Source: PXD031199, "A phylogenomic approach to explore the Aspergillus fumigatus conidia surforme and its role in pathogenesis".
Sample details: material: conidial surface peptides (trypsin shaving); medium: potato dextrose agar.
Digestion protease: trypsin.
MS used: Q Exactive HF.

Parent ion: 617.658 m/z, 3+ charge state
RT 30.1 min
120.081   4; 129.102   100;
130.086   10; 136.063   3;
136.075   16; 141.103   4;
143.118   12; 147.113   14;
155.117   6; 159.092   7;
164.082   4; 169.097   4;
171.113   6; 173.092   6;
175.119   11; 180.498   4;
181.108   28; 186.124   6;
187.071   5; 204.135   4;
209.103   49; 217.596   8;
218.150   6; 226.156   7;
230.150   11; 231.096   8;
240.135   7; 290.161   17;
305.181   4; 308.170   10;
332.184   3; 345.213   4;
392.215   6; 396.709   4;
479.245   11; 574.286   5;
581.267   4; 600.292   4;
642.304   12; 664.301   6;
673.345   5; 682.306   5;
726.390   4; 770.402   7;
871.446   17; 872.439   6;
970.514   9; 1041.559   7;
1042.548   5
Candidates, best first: {"HAVSEGTKAVTKYSSSAK": "very strong"}
Modifications: none
Calculated mass: 1849.9534 Da
Bond coverage: 14 of 17
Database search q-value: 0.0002
Order not shown by the fragments: H1-A2, S4-G6
Assigned peaks:
129.10,y(1)-H2O
130.09,y(1)-NH3
136.08,Imm-Y
143.12,internal AV-CO
147.11,y(1)
171.11,internal AV
181.11,a(2)
187.07,internal EG
209.10,b(2)
218.15,y(2)
230.15,internal TK
290.16,b(3)-H2O
305.18,y(3)
308.17,b(3)
392.22,y(4)
396.71,b(8)-H2O^2
479.25,y(5)
581.27,b(6)
642.30,y(6)
664.30,b(7)-H2O
682.31,b(7)
770.40,y(7)
871.45,y(8)
970.51,y(9)
1041.56,y(10)